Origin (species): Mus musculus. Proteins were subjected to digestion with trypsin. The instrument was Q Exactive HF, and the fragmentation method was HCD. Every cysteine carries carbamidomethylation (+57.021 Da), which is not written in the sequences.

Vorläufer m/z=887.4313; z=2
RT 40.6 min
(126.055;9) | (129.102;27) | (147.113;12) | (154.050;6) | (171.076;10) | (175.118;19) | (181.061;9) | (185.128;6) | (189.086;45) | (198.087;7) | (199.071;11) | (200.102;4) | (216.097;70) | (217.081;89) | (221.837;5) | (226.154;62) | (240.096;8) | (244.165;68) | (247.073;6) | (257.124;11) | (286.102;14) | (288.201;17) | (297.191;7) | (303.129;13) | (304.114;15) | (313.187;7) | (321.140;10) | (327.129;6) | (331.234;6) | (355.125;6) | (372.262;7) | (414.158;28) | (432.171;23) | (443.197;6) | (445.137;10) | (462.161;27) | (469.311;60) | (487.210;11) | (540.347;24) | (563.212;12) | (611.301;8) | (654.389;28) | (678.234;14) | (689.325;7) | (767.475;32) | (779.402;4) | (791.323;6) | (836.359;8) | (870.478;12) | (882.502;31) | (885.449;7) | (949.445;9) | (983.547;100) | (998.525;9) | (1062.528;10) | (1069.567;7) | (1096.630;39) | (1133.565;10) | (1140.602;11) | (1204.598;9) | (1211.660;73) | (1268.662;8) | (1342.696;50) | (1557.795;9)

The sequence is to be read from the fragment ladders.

Taking the precursor at m/z 887.4313 with its charge of 2+, we get a neutral mass of 1772.848 Da.

y series, C-terminal end first, starting from the mass of water plus a proton (19.018):
y1 147.113: +128.095 = K
y2 244.165: +97.052 = P
y3 372.262: +128.097 = K
y4 469.311: +97.049 = P
y5 540.347: +71.036 = A
y6 654.389: +114.042 = N
y7 767.475: +113.086 = L/I
y8 882.502: +115.027 = D
y9 983.547: +101.045 = T
y10 1096.630: +113.083 = L/I
y11 1211.660: +115.030 = D
y12 1342.696: +131.036 = M
y14 1557.795: +215.099 = a gap that may be N + T, or Q + S (this step gives no order)
Going from the last y ion to the whole peptide (MH+): 216.06 = a gap that may be D + T, or E + S (this step gives no order)

In the b series, reading runs from the N-terminus and begins at a proton (1.007):
b2 217.081: +216.074 = a gap that may be D + T, or E + S (this step gives no order)
b3 304.114: +87.033 = S
b4 432.171: +128.057 = Q
b5 563.212: +131.041 = M
b6 678.234: +115.022 = D
b7 791.323: +113.089 = L/I

Together the steps give {216.074}SQMDLTDLNAPKPK, with each open stretch written as its mass. Leu and Ile weigh the same, so both are written L.

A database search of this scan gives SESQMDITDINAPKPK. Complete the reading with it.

SE accounts for the 216.074 gap (calc. 216.075).
The whole peptide comes to 1772.861 Da, against 1772.848 measured.

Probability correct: 0.99
Matched peaks:
| m/z | ion |
|---|---|
| 129.102 | y1-18 |
| 147.113 | y1 |
| 189.086 | a2 |
| 198.087 | internal-SQ-18 |
| 199.071 | b2-18 |
| 216.097 | internal-SQ |
| 217.081 | b2 |
| 226.154 | y2-18 |
| 244.165 | y2 |
| 247.073 | internal-MD |
| 286.102 | b3-18 |
| 297.191 | internal-APK |
| 304.114 | b3 |
| 372.262 | y3 |
| 414.158 | b4-18 |
| 432.171 | b4 |
| 462.161 | internal-SQMD |
| 469.311 | y4 |
| 540.347 | y5 |
| 563.212 | b5 |
| 654.389 | y6 |
| 678.234 | b6 |
| 767.475 | y7 |
| 779.402 | y14^2 |
| 791.323 | b7 |
| 882.502 | y8 |
| 983.547 | y9 |
| 1096.630 | y10 |
| 1211.660 | y11 |
| 1342.696 | y12 |
| 1557.795 | y14 |